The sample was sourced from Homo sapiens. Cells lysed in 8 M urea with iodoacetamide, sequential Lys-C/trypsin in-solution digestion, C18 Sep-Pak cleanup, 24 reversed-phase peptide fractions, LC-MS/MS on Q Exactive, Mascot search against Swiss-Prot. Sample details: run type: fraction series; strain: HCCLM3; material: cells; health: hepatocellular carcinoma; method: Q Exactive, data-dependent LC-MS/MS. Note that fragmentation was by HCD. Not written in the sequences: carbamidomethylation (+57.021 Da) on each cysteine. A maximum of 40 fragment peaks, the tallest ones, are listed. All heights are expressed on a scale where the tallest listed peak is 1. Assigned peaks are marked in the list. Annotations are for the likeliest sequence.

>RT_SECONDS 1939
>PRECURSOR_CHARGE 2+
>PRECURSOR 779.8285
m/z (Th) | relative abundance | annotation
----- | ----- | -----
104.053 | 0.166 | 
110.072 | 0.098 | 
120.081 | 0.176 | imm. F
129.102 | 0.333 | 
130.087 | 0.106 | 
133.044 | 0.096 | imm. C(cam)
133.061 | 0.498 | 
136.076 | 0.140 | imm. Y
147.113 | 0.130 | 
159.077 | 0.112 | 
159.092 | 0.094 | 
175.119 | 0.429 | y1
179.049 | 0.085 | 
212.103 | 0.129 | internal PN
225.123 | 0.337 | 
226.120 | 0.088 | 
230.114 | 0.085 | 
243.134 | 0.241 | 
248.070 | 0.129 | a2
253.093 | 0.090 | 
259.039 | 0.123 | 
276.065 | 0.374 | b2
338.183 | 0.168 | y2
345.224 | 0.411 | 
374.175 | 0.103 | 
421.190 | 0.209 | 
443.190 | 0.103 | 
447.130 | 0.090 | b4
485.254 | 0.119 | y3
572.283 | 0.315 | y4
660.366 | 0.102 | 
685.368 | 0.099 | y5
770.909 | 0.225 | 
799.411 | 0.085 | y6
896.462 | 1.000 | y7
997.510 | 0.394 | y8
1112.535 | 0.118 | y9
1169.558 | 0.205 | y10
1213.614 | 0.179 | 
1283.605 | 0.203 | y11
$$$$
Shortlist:
1. DCNGDTPNLSFYR (confidence 90%)
Modified residues: only the fixed ones
Elemental formula: C65H95N19O24S
Theoretical neutral mass: 1557.6518 Da
Precursor error: -6.0 ppm
Intensity explained: 52%
Bonds covered: 11 of 12
From protein: Opioid growth factor receptor (OGFR, Q9NZT2)
Protein positions: 86-98
Precursor neutral mass: 1557.642 Da